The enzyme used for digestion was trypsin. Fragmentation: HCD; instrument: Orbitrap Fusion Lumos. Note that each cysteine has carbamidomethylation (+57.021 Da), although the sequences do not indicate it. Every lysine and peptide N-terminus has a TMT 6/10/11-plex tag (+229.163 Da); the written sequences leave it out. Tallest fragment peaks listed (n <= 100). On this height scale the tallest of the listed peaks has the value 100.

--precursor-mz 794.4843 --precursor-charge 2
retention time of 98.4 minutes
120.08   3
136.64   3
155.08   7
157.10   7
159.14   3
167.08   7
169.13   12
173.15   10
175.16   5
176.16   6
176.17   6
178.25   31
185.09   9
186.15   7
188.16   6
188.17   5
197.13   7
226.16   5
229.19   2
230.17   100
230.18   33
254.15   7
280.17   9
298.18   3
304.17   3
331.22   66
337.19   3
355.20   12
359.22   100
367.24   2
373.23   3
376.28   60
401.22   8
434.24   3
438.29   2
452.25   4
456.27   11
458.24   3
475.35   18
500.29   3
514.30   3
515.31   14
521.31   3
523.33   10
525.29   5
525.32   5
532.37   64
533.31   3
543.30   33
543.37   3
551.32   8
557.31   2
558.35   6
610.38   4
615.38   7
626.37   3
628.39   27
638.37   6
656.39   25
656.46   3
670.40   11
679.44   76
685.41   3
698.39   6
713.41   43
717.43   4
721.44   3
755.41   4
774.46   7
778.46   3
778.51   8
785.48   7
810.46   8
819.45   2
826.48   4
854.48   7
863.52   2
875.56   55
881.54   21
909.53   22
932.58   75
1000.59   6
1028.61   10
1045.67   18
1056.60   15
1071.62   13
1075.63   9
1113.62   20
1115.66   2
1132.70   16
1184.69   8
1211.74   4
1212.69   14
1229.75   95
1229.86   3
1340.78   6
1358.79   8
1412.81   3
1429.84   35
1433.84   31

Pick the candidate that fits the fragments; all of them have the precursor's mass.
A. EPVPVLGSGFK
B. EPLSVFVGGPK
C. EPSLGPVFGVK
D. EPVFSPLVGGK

C, that is, EPSLGPVFGVK. Matched b and y ions stand at 7 for A, 9 for B, 22 for C and 7 for D.

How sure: confident
Fragment annotation: 376.28 -> y1 | 475.35 -> y2 | 532.37 -> y3 | 679.44 -> y4 | 778.51 -> y5 | 875.56 -> y6 | 438.29 -> y6(2+) | 932.58 -> y7 | 1045.67 -> y8 | 1132.70 -> y9 | 1229.75 -> y10 | 615.38 -> y10(2+) | 359.22 -> b1 | 456.27 -> b2 | 543.30 -> b3 | 656.39 -> b4 | 713.41 -> b5 | 810.46 -> b6 | 909.53 -> b7 | 1056.60 -> b8 | 1113.62 -> b9 | 1212.69 -> b10 | 1211.74 -> y10-H2O | 525.29 -> b3-H2O | 638.37 -> b4-H2O | 331.22 -> a1 | 515.31 -> a3 | 628.39 -> a4 | 685.41 -> a5 | 881.54 -> a7 | 1028.61 -> a8 | 1184.69 -> a10 | 785.48 -> p-H2O(2+) | 155.08 -> int(GP) | 157.10 -> int(GV) | 167.08 -> int(PS-H2O) | 169.13 -> int(PV-CO) | 185.09 -> int(PS) | 197.13 -> int(PV) | 254.15 -> int(GPV) | 280.17 -> int(PSL-H2O) | 298.18 -> int(PSL) | 304.17 -> int(VFG) | 355.20 -> int(PSLG) | 367.24 -> int(LGPV) | 401.22 -> int(GPVF) | 452.25 -> int(PSLGP) | 500.29 -> int(PVFGV) | 551.32 -> int(PSLGPV) | 120.08 -> imm F | 230.17 -> cleaved tag